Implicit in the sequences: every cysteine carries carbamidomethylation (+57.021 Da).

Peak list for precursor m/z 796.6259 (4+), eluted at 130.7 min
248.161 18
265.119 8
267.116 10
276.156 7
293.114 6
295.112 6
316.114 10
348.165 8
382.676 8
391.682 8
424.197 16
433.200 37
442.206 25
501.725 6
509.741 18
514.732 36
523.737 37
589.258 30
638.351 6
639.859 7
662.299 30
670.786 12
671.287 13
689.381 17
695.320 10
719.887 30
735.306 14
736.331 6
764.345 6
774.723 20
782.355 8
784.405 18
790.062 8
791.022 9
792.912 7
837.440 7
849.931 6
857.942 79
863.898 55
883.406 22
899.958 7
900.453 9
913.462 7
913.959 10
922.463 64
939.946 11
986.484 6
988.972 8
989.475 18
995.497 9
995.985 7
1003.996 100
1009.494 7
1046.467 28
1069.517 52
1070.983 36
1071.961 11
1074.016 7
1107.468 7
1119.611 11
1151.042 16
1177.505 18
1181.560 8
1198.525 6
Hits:
1. SHRDAGASTYMYEFEYRPSFVSAMRPK - 99%
Modified residues: none | Chemical formula: C141H207N39O42S2 | Monoisotopic mass: 3182.4702 Da | Intensity explained: 67% | Cleavages seen: 13 of 26 | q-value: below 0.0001 | Source protein: Carboxylesterase 1D (Ces1d, Q8VCT4) | Protein positions: 434-460 | Organism: Mus musculus
Matched peaks:
ion	m/z
int(TY)	265.119
int(YM-CO)	267.116
int(YE)	293.114
int(YM)	295.112
b7 2+	348.165
b8-H2O 2+	382.676
b8 2+	391.682
b9-H2O 2+	433.200
b9 2+	442.206
b10-H2O 2+	514.732
b10 2+	523.737
b11 2+	589.258
y11 2+	638.351
b12 2+	670.786
b12 2+ iso1	671.287
y6	689.381
b7	695.320
y12 2+	719.887
b13 2+	735.306
b8-H2O	764.345
b8	782.355
y13 2+	784.405
y14 2+	857.942
b9	883.406
y15-H2O 2+	913.462
y15-NH3 2+	913.959
y15 2+	922.463
y16 2+	1003.996
b10	1046.467
y17 2+	1069.517
y10	1119.611
y18 2+	1151.042
b11	1177.505
b20 2+	1198.525

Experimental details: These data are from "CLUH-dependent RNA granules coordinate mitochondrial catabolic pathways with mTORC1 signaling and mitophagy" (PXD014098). This one is from Mus musculus. Conditions of this sample: material: primary hepatocytes; genotype: liver-specific Cluh knockout. The peptides result from digestion with trypsin. For these measurements the instrument was Q Exactive and fragmentation was done by HCD.